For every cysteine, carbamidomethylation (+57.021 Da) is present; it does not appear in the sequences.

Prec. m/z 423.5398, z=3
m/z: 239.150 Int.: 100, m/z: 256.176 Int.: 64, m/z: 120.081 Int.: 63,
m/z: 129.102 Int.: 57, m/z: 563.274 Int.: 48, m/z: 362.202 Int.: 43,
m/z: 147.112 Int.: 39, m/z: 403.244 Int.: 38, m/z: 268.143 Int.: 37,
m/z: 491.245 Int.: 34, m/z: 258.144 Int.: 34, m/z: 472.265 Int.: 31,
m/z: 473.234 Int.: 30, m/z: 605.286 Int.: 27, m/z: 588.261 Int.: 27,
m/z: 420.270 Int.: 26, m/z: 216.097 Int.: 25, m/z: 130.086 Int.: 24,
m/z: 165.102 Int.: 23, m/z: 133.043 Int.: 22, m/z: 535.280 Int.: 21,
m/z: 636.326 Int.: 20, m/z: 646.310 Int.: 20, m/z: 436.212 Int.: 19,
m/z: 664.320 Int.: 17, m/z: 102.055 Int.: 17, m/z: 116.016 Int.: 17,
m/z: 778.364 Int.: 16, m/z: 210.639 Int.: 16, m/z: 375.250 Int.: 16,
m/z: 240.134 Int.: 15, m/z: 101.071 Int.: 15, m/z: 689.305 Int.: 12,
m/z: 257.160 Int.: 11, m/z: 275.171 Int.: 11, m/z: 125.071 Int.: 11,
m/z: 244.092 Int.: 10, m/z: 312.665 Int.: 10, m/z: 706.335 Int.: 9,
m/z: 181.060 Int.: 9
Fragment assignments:
147.11,y1
275.17,y2
362.20,y3
491.25,y4
605.29,y5
706.34,y6
256.18,b2
403.24,b3
563.27,b4
664.32,b5
778.36,b6
129.10,y1-H2O
130.09,y1-NH3
257.16,y2-H2O
258.14,y2-NH3
473.23,y4-H2O
588.26,y5-NH3
689.31,y6-NH3
239.15,b2-NH3
120.08,b2-NH3^2+
646.31,b5-H2O
375.25,a3
535.28,a4
636.33,a5
216.10,internal TN
244.09,internal NE
101.07,imm. Q
102.06,imm. E
133.04,imm. C(cam)
Sequences that fit:
  VRFCTNESQK [0.99]
Modified residues: only the fixed ones
Chemical formula: C52H85N17O18S
Calculated mass: 1267.5979 Da
Mass error: -0.3 ppm
Explained intensity: 80%
Protein match: Phospholysine phosphohistidine inorganic pyrophosphate phosphatase (LHPP, Q9H008)
Organism: Homo sapiens
Precursor neutral mass: 1267.598 Da

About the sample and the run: Origin (species): Homo sapiens. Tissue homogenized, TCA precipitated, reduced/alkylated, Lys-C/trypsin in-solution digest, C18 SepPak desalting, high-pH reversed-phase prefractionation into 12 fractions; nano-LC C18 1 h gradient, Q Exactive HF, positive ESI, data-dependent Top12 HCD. Sample details: material: right atrium biopsy; clinical group: mitral valve regurgitation; fraction: 3. Digestion protease: trypsin. How were the ions fragmented? By HCD.